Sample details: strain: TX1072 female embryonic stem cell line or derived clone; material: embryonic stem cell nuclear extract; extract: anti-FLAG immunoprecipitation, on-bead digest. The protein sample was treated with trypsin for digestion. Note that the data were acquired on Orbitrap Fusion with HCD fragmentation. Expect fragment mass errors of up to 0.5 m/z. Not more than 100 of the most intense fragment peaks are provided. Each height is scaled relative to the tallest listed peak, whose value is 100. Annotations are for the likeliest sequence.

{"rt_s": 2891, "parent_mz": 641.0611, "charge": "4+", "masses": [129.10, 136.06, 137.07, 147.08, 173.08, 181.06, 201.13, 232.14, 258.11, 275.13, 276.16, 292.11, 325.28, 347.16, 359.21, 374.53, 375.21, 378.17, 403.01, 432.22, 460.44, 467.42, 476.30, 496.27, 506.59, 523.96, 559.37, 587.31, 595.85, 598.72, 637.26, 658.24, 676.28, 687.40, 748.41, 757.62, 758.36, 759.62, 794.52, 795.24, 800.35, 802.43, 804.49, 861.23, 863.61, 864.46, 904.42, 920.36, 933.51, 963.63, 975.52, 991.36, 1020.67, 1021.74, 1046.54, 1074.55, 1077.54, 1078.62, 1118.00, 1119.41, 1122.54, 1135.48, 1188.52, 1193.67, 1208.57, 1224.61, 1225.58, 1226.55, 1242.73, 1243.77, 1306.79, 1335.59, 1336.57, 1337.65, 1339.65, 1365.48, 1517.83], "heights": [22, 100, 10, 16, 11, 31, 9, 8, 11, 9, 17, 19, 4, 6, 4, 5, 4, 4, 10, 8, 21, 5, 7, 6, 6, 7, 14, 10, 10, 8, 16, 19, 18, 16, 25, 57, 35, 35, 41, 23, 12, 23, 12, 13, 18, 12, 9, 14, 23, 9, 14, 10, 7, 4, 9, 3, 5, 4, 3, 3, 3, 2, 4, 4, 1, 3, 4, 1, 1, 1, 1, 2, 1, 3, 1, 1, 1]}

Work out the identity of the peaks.
| m/z | ion |
|---|---|
| 147.08 | y1+ +K |
| 276.16 | y2+ +E |
| 476.30 | y4+ +AE |
| 676.28 | y6+ +AE |
| 804.49 | y7+ +K |
| 403.01 | y7++ |
| 933.51 | y8+ +E |
| 467.42 | y8++ |
| 1046.54 | y9+ +I |
| 523.96 | y9++ |
| 1193.67 | y10+ +F |
| 1306.79 | y11+ +L |
| 1517.83 | y13+ +PN |
| 759.62 | y13++ |
| 506.59 | y13+++ |
| 863.61 | y15++ +AH |
| 920.36 | y16++ +L |
| 963.63 | y17++ +S |
| 1020.67 | y18++ +N |
| 1135.48 | y20++ +DD |
| 757.62 | y20+++ |
| 292.11 | b2+ +YQ |
| 758.36 | b13++ |
| 129.10 | y1-H2O+ |
| 258.11 | y2-H2O+ |
| 587.31 | y5-H2O+ |
| 658.24 | y6-H2O+ |
| 275.13 | b2-NH3+ |
| 136.06 | Imm-Y |

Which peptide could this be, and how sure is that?
YQDDNSLAHPNLFIEKAEAEEK, high, 99%

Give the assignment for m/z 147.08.
At m/z 147.08: y1+, corresponding to the last residue (K), charge 1+.

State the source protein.
Serine/Arginine-related protein 53 (Rsrc1, Q9DBU6), residues 294 to 315.

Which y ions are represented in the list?
y1, y2, y4, y6, y7, y8, y9, y10, y11, y13, y15, y16, y17, y18 and y20.

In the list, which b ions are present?
b2 and b13.